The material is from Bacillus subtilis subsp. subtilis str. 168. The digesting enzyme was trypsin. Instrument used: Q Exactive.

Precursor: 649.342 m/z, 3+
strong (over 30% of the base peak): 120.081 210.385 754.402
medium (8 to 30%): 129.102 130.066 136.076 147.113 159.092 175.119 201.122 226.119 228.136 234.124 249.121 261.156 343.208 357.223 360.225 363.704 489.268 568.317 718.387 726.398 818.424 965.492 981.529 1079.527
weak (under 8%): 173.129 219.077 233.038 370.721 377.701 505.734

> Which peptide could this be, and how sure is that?
ISRPNWINFTDIEVNK
Confidence: confident, 99%

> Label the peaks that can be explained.
147.113  y1+
261.156  y2+
360.225  y3+
489.268  y4+
818.424  y7+
965.492  y8+
1079.527  y9+
201.122  b2+
357.223  b3+
568.317  b5+
754.402  b6+
377.701  b6++
981.529  b8+
129.102  y1-H2O+
173.129  a2+
726.398  a6+
228.136  int. IN
249.121  int. FT
120.081  imm. F
159.092  imm. W

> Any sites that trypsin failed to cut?
No, none.

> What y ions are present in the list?
y1, y2, y3, y4, y7, y8 and y9.